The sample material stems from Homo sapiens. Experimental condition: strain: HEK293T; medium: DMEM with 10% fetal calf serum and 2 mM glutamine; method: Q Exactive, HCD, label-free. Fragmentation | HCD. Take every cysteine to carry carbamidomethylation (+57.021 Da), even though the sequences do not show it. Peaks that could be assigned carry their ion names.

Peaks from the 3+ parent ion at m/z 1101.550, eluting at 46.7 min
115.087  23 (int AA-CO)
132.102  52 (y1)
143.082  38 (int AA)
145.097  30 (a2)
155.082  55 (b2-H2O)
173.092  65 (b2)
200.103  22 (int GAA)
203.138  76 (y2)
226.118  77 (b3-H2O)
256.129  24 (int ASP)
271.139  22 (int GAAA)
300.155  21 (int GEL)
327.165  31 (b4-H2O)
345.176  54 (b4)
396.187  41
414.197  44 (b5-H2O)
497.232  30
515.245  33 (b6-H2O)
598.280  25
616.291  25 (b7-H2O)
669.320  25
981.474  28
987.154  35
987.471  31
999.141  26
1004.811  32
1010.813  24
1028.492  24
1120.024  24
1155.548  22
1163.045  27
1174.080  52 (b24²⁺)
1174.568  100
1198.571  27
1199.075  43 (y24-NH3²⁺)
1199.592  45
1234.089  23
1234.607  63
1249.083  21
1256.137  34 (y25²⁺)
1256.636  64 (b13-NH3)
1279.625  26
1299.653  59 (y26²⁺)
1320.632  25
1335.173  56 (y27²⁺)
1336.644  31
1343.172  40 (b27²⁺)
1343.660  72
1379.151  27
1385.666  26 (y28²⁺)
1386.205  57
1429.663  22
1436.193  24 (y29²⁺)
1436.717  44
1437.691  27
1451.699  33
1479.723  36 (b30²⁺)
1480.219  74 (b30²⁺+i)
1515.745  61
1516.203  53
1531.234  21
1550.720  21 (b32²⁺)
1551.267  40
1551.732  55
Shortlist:
* ATATSTTASPLRDGFGGQDGGELRPLQSEGAAAL	90%
Modifications: none
Chemical formula: C138H224N42O52
Calculated monoisotopic mass: 3301.6175 Da
Explained intensity: 49%
Bonds covered: 12 of 33
From protein: Prolyl hydroxylase EGLN2 (EGLN2, Q96KS0)
Species: Homo sapiens